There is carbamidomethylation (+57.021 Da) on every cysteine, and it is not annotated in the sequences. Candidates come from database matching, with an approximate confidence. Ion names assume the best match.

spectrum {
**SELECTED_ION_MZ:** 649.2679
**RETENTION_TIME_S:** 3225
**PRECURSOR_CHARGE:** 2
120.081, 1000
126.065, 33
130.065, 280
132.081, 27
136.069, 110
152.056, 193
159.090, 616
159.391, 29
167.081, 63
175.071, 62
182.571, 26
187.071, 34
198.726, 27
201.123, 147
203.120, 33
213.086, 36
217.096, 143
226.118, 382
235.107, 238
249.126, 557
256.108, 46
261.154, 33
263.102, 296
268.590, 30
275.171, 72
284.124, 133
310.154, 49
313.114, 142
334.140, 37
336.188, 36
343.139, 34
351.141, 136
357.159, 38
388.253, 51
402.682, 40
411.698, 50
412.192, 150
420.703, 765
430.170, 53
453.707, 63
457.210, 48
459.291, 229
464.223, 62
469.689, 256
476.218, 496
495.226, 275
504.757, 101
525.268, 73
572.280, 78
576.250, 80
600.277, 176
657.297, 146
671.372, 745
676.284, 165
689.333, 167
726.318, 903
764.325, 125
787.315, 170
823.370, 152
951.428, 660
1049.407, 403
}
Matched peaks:
249.126 → y2
263.102 → b2
600.277 → b5
657.297 → b6
1049.407 → b9
457.210 → y4-NH3
726.318 → b7-H3PO4
823.370 → b8-H3PO4
412.192 → b8-H3PO4^2
951.428 → b9-H3PO4
476.218 → b9-H3PO4^2
235.107 → a2
572.280 → a5
201.123 → int(LS)
226.118 → int(PQ)
357.159 → int(PQM)
120.081 → immonium F
Call: FDLSHGS[Phospho]PQMV
Confidence: 99%
PTMs: phosphorylation on S7 | Molecular formula: C53H81N14O20PS | Monoisotopic mass: 1296.5210 Da | Intensity explained: 50% | Cleavages seen: 4 of 10 | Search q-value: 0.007 | Protein's organism: Homo sapiens | Observed mass: 1296.521 Da | Cleavage: one end was not made by the enzyme | Stretches of unproven order: F1-D2, L3-H5, S7-Q9, M10-V11

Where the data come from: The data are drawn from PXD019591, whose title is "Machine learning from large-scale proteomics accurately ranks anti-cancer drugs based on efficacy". The sample derives from Homo sapiens. The proteins underwent trypsin digestion. Measured on Q Exactive Plus.